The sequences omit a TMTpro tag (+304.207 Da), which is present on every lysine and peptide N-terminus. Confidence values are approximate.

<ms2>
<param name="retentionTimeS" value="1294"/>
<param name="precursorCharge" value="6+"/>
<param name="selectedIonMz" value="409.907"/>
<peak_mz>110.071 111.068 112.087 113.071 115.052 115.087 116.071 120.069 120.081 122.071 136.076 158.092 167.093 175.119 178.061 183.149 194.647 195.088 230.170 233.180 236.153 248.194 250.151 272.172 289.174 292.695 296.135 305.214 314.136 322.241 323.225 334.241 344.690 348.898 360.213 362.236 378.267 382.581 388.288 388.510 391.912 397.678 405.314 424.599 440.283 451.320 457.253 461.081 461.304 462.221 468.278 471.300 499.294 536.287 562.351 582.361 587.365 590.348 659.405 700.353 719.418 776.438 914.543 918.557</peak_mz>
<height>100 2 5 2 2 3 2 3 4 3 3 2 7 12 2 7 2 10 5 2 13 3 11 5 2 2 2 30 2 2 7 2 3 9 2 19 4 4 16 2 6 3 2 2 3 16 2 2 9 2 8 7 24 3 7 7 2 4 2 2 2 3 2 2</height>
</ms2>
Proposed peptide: GHIKEPLGTHGHMK (near certain)
Monoisotopic mass: 2453.4147 Da
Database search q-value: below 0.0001
Protein: Pre-rRNA-processing protein TSR1 homolog (TSR1, Q2NL82)
Neutral mass: 2453.398 Da
Interpreted peaks:
m/z 110.071: immonium H
m/z 167.093: HG-CO internal
m/z 195.088: HG internal
m/z 250.151: b(2)++
m/z 296.135: GTH internal
m/z 305.214: intact tag
m/z 334.241: a(1)
m/z 348.898: b(4)+++
m/z 360.213: y(3)++
m/z 362.236: b(1)
m/z 391.912: b(5)+++
m/z 451.320: y(1)
m/z 457.253: y(5)++
m/z 471.300: a(2)
m/z 499.294: b(2)
m/z 536.287: y(7)++
m/z 562.351: KE internal
m/z 582.361: y(2)
m/z 587.365: b(5)++
m/z 659.405: KEP internal
m/z 719.418: y(3)
m/z 776.438: y(4)

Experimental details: Organism: Homo sapiens. Sample conditions: strain: LNCaP; material: nuclear lysate. The proteins were cleaved with trypsin. Which instrument and fragmentation? Orbitrap Exploris 480 and HCD.